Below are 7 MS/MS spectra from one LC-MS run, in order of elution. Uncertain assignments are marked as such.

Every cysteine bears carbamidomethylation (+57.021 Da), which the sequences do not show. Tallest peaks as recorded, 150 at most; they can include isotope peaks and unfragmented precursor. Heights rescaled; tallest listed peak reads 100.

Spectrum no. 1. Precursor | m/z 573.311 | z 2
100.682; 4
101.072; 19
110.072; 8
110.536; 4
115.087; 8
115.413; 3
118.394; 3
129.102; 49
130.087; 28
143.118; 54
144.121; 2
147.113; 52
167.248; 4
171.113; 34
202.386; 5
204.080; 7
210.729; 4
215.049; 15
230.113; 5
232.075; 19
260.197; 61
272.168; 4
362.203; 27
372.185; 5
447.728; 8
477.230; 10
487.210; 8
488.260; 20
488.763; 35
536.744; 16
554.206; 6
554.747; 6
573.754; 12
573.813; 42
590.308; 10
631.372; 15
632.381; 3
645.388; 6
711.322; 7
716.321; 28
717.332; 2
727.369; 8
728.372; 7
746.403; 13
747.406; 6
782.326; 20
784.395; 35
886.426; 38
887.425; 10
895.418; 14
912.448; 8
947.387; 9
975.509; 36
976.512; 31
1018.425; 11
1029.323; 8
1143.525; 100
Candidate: AVTQDKQDIK
Reliability: medium
Other contenders: nothing close
Peak annotations: 101.072 = Imm-Q | 129.102 = y1-H2O | 130.087 = y1-NH3 | 143.118 = a2 | 144.121 = a2 isotope | 147.113 = y1 | 171.113 = b2 | 260.197 = y2 | 372.185 = internal QDK | 488.260 = y8(2+) | 631.372 = y5 | 632.381 = y5 isotope | 746.403 = y6 | 747.406 = y6 isotope | 886.426 = b8 | 887.425 = b8 isotope | 975.509 = y8 | 976.512 = y8 isotope

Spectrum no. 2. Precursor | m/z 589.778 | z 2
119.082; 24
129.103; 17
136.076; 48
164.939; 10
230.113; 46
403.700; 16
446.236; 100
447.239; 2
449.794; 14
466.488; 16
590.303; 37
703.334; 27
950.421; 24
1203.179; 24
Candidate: TQM[+15.9949]VAADPSSR
Reliability: medium
Other contenders: nothing close
Peak annotations: 230.113 = b2 | 446.236 = y4 | 447.239 = y4 isotope | 703.334 = y7

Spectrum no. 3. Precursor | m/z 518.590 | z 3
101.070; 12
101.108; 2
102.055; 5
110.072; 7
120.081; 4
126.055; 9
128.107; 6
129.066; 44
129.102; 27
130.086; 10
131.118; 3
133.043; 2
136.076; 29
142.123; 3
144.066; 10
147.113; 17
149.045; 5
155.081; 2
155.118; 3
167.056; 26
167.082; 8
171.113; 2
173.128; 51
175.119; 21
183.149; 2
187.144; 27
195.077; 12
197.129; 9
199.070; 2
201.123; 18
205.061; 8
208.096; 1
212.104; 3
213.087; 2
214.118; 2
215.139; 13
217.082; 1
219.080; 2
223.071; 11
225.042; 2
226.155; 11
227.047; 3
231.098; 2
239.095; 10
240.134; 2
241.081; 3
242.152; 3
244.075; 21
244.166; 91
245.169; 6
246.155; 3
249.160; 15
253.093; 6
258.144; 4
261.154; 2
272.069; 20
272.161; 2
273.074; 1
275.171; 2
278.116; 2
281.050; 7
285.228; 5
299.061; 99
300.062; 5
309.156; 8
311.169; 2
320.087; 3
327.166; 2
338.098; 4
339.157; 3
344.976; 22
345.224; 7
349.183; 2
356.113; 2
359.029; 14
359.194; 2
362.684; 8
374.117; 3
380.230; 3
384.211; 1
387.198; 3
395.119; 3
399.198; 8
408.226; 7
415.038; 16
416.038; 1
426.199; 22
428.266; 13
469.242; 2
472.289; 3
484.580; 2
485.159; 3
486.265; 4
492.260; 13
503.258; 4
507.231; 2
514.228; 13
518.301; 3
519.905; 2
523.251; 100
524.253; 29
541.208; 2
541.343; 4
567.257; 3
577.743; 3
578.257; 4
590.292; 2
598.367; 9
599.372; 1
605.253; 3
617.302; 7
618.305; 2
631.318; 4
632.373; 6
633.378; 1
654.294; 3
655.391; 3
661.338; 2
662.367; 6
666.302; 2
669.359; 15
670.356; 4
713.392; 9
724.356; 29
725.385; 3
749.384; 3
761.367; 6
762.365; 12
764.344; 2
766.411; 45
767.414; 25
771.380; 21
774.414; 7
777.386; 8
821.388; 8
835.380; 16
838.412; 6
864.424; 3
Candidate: ITIQSDGDPIDHDK
Reliability: low
Other contenders: nothing close
Peak annotations: 101.070 = Imm-Q | 101.108 = Imm-K | 110.072 = Imm-H | 129.102 = y1-H2O | 130.086 = y1-NH3 | 147.113 = y1 | 187.144 = a2 | 197.129 = b2-H2O | 215.139 = b2 | 362.684 = y6(2+) | 399.198 = y3 | 514.228 = y4 | 605.253 = y11-NH3(2+) | 724.356 = y6 | 821.388 = y7-H2O

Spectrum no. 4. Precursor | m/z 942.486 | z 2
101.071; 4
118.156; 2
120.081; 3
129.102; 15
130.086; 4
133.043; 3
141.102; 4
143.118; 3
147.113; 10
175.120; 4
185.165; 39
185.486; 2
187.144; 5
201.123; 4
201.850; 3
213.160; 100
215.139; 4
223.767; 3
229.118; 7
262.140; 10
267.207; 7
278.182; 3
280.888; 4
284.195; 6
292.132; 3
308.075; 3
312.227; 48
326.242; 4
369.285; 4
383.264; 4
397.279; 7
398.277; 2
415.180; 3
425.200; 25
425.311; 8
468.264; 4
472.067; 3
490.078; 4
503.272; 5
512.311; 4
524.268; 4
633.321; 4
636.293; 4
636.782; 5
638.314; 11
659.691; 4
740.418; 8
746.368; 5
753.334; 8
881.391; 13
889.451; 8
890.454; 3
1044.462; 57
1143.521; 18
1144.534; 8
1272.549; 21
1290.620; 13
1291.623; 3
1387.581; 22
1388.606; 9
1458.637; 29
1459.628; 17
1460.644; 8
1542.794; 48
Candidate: unknown
Several fragments fit a peptide of similar m/z: VLVLADEVYQDNVYDK (2+), giving 147.113 = y1 | 213.160 = b2 | 262.140 = y2 | 312.227 = b3 | 425.200 = y3 | 425.311 = b4 | 524.268 = y4 | 638.314 = y5 | 740.418 = b7 | 1044.462 = y8 | 1458.637 = y12

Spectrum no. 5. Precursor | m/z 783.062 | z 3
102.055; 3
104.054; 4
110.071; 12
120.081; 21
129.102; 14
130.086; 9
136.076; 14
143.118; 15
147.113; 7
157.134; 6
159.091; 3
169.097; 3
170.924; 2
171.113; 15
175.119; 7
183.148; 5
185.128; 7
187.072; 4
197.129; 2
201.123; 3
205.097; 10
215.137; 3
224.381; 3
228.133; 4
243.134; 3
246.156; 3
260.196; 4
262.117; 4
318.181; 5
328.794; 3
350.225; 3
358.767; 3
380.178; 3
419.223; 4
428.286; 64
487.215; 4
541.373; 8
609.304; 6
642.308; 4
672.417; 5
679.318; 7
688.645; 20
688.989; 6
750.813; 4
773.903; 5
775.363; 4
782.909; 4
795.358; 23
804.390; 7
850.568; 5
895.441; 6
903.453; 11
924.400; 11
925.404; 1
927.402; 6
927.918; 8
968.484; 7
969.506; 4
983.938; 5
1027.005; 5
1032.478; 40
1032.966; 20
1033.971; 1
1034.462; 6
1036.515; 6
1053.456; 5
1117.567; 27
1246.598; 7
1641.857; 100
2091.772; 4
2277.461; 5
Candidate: no confident match

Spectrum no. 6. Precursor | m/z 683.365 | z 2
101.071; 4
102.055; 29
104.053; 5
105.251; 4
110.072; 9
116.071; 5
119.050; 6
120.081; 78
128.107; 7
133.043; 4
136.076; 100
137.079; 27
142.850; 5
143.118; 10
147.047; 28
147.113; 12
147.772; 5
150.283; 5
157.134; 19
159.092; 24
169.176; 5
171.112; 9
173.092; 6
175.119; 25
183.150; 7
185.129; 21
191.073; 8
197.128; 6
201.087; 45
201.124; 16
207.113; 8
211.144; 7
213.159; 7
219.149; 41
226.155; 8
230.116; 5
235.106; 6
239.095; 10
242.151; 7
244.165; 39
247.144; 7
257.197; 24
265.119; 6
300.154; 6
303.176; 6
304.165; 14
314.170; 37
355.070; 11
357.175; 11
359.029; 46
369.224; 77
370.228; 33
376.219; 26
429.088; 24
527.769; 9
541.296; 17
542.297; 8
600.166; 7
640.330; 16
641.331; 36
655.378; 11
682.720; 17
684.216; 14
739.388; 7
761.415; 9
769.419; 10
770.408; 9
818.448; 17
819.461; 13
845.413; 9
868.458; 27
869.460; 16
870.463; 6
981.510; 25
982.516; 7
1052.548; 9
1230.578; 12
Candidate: AELAYGWFALPK
Reliability: medium
Other contenders: nothing close
Peak annotations: 102.055 = Imm-E | 120.081 = Imm-F | 136.076 = Imm-Y | 137.079 = Imm-Y isotope | 147.113 = y1 | 159.092 = Imm-W | 173.092 = a2 | 201.087 = b2 | 226.155 = y2-H2O | 244.165 = y2 | 314.170 = b3 | 818.448 = y7 | 981.510 = y8 | 982.516 = y8 isotope | 1052.548 = y9

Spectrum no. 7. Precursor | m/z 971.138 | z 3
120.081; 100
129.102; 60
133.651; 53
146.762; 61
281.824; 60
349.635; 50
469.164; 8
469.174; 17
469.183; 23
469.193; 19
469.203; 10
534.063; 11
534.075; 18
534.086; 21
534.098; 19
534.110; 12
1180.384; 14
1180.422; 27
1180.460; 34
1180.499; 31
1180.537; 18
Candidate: no confident match

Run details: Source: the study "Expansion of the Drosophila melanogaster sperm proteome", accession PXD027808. Species of origin: Drosophila melanogaster. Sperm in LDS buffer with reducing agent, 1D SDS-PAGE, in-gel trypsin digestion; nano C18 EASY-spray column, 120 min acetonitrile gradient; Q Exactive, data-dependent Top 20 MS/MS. Sample conditions: strain: w1118; material: sperm from seminal vesicles; time: 7 days old; medium: cornmeal medium. The proteins were cleaved with trypsin. These spectra were measured on Q Exactive.